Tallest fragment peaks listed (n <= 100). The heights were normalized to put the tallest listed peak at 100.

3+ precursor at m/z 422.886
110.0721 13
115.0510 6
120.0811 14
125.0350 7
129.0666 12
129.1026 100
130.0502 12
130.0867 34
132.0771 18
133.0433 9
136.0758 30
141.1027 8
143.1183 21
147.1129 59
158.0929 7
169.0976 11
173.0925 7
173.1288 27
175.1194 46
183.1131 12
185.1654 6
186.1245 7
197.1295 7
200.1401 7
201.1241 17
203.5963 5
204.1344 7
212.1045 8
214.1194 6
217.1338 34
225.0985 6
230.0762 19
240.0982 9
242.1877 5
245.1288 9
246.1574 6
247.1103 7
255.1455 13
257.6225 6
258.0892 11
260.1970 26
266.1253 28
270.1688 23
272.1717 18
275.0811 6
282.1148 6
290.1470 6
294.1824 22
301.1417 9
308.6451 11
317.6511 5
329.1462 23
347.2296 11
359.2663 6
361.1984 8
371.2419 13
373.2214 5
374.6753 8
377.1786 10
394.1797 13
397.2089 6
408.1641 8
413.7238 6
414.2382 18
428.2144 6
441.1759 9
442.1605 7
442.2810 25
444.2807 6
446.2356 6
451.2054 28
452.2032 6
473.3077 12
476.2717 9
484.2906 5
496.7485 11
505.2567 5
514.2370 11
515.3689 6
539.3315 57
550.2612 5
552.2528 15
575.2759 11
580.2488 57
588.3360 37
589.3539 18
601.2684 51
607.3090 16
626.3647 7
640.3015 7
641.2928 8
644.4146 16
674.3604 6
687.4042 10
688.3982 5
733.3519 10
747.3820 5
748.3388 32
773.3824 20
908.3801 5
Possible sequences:
#1 [+57.0215]-AHQGEVDNVIK (prob. 0.80)
#2 AH[+57.0215]QGEVDNVIK (prob. 0.10)
Precursor neutral mass: 1265.636 Da
Fragment assignments, taking the likeliest candidate:
110.0721 immonium H
129.0666 b_1
129.1026 y_1-H2O
130.0867 y_1-NH3
147.1129 y_1
242.1877 y_2-H2O
260.1970 y_2
266.1253 b_2
282.1148 b_5-NH3^2+
329.1462 int VDN
359.2663 y_3
394.1797 b_3
428.2144 int VDNV
451.2054 b_4
473.3077 y_4
552.2528 a_5
580.2488 b_5
588.3360 y_5
687.4042 y_6
908.3801 b_8

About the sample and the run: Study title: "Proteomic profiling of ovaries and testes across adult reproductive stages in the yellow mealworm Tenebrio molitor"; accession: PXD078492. Sample origin: Tenebrio molitor. Gonad proteins digested to peptides; EASY-nLC 1200 with C18 trap and 15 cm analytical column, 120-min gradient, Q Exactive HF, data-dependent acquisition. Sample details: material: ovary; time: 1 days post-eclosion. Proteolysis: trypsin. Instrument: Q Exactive HF; fragmentation: HCD.